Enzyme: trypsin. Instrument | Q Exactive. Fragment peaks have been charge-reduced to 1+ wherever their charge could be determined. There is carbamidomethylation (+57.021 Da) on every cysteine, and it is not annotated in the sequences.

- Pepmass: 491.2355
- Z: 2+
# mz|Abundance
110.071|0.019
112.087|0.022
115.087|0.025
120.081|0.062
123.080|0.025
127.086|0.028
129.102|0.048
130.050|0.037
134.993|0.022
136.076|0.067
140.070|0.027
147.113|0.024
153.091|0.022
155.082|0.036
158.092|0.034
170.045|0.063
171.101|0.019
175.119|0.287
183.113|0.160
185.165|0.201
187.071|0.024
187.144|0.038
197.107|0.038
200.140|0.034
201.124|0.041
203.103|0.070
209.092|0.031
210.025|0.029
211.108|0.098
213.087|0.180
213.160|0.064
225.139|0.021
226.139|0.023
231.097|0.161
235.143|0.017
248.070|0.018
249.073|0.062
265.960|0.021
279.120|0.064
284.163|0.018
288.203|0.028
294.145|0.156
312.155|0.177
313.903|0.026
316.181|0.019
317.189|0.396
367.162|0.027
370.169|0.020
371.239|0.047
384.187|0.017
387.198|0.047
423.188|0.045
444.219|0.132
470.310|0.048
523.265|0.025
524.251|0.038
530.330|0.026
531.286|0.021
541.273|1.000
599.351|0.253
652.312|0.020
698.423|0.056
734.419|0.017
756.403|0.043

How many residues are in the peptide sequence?
The peptide is 9 residues long.

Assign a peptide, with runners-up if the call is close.
[Gln->pyro-Glu]-QVTEPGPDR
P(correct): 0.99

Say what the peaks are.
541.273  y5+
175.119  y1+
213.087  internal PD
312.155  b3+
231.097  internal TE
183.113  a2+
294.145  b3-H2O+
444.219  y4+
211.108  b2+
203.103  internal TE-CO
387.198  y3+
423.188  b4-H2O+
201.124  internal VT
524.251  y5-NH3+
155.082  internal PG
158.092  y1-NH3+
127.086  internal PG-CO
367.162  internal PGPD
523.265  y5-H2O+
112.087  imm(R-NH3)
370.169  y3-NH3+
284.163  a3+

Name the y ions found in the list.
y1, y3, y4 and y5.